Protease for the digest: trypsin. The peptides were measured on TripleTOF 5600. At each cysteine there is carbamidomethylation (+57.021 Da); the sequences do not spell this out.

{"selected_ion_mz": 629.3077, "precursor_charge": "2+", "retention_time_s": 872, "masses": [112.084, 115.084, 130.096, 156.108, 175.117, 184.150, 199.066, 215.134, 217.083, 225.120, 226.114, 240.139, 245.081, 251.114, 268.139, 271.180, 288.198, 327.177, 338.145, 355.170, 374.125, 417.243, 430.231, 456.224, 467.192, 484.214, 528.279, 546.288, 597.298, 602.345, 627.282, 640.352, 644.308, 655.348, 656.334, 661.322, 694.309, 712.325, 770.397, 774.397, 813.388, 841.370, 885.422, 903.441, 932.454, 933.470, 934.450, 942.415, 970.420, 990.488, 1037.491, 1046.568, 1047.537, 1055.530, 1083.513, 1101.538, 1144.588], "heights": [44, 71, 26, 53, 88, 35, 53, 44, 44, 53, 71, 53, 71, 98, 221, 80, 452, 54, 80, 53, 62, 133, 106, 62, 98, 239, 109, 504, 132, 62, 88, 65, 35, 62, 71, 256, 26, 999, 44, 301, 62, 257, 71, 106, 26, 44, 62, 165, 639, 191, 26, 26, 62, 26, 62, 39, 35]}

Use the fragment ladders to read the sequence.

Precursor m/z 629.3077, charge 2+, neutral mass 1256.601 Da.

Beginning at water plus a proton (19.018), read the y ions from the C-terminus:
y1 175.117: +156.099 = R
y2 288.198: +113.081 = L/I
y3 417.243: +129.045 = E
y4 546.288: +129.045 = E
y5 661.322: +115.034 = D
y6 774.397: +113.075 = L/I
y7 903.441: +129.044 = E
y8 990.488: +87.047 = S
From the last y ion up to MH+: 267.12 = an unread stretch

b series read N-terminus first; origin at a proton (1.007):
b? 268.139: +267.132 = an unread stretch
b? 355.170: +87.031 = S
b? 484.214: +129.044 = E
b? 597.298: +113.084 = L/I
b? 712.325: +115.027 = D
b? 841.370: +129.045 = E
b? 970.420: +129.050 = E
b? 1083.513: +113.093 = L/I
Step from the last b ion to MH+ less water: 156.08 = R

What the steps support is <gap 267.132>SELDEELR; they leave the rest open. Any L could be I.

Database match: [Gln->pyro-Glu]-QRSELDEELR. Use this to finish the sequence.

- [Gln->pyro-Glu]-QR: calculated 267.133, observed 267.132
Peptide mass: 1256.600 Da (calculated).

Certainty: 0.99
Peak assignments: 175.117 = y1 | 217.083 = internal SE | 251.114 = b2-NH3 | 268.139 = b2 | 271.180 = y2-NH3 | 288.198 = y2 | 327.177 = a3 | 338.145 = b3-NH3 | 355.170 = b3 | 417.243 = y3 | 467.192 = b4-NH3 | 484.214 = b4 | 528.279 = y4-H2O | 546.288 = y4 | 597.298 = b5 | 661.322 = y5 | 694.309 = b6-H2O | 712.325 = b6 | 774.397 = y6 | 841.370 = b7 | 885.422 = y7-H2O | 903.441 = y7 | 942.415 = a8 | 970.420 = b8 | 990.488 = y8 | 1083.513 = b9